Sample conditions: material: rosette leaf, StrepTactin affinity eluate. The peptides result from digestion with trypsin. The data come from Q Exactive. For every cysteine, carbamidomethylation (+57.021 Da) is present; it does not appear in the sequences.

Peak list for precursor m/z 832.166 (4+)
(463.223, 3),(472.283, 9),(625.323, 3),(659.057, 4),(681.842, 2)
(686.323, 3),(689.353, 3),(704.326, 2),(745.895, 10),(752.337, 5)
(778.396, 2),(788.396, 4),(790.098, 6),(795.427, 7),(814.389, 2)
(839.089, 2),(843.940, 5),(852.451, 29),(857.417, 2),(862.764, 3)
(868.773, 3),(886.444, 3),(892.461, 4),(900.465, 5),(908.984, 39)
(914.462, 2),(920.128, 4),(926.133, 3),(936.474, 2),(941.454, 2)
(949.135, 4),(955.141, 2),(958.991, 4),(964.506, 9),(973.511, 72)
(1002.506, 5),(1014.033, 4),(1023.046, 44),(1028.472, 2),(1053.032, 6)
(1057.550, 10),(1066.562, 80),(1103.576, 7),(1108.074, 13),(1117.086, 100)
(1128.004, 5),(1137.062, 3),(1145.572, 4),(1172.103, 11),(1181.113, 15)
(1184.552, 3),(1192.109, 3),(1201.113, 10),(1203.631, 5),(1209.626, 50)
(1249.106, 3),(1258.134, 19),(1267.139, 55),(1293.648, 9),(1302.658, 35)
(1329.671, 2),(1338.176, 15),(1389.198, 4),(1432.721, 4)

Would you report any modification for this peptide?
None to report.

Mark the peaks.
mz,ion
625.323,y(10)++
689.353,y(11)++
745.895,y(12)++
795.427,y(13)++
852.451,y(14)++
908.984,y(15)++
973.511,y(16)++
1023.046,y(17)++
1066.562,y(18)++
1117.086,y(19)++
1181.113,y(20)++
1209.626,y(21)++
1267.139,y(22)++
1302.658,y(23)++
868.773,y(23)+++
1338.176,y(24)++
892.461,y(24)+++
926.133,y(25)+++
955.141,y(26)+++
463.223,b(4)
843.940,y(14)-NH3++
900.465,y(15)-NH3++
964.506,y(16)-H2O++
1014.033,y(17)-H2O++
1057.550,y(18)-H2O++
1108.074,y(19)-H2O++
1172.103,y(20)-H2O++
1201.113,y(21)-NH3++
1258.134,y(22)-H2O++
1293.648,y(23)-H2O++
1329.671,y(24)-NH3++
704.326,b(7)-H2O

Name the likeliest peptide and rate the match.
SEVFSTAADGQTSVEINVLQGEREFVRDNK
ID confidence: 99%
Not ruled out: none found

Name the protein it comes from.
Heat shock 70 kDa protein 7, chloroplastic (HSP70-7, Q9LTX9), residues 494 to 523; it is shared, with other genes numbering 4.

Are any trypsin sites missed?
Missed after R23 and R27; count 2.